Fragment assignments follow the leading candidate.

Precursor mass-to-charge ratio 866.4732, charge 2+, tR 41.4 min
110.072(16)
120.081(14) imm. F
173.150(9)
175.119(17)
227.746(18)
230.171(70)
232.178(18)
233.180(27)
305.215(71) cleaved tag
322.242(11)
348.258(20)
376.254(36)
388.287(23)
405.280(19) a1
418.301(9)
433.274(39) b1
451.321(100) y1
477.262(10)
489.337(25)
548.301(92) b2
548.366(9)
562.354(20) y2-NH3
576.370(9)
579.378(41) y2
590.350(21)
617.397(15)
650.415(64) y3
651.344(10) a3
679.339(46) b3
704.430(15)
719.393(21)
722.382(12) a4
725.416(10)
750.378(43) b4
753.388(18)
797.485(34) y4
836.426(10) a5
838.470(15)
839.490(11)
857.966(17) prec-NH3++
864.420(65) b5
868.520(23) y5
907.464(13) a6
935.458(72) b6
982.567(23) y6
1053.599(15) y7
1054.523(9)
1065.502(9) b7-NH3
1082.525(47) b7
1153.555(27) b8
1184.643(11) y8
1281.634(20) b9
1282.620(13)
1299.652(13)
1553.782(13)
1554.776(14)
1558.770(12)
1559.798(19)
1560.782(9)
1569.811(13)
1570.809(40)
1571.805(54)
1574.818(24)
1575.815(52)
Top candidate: [TMTpro]-QDMANAFAQK[TMTpro]
Conf.: near certain
PTMs: a TMTpro tag on the N-terminus and a TMTpro tag on K10; Monoisotopic mass: 1730.9271 Da; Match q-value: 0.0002; Protein: Engulfment and cell motility protein 2 (ELMO2, Q96JJ3); Location: 252-261

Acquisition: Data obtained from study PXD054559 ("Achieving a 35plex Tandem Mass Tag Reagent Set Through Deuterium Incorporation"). Sampled organism(s): Homo sapiens. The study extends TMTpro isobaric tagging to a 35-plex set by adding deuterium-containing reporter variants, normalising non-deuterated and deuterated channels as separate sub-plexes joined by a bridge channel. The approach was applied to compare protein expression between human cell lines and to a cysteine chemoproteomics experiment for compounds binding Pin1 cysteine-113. Cell lysis in 8 M urea/EPPS, reduction (TCEP), alkylation (iodoacetamide), chloroform-methanol precipitation, Lys-C/trypsin digestion, TMTpro/TMTproD labelling with bridge channel, pooling, Sep-Pak desalting; Orbitrap Exploris 480 / Eclipse LC-MS/MS. Sample conditions: material: cells. The proteins underwent trypsin digestion. Ions fragmented via HCD.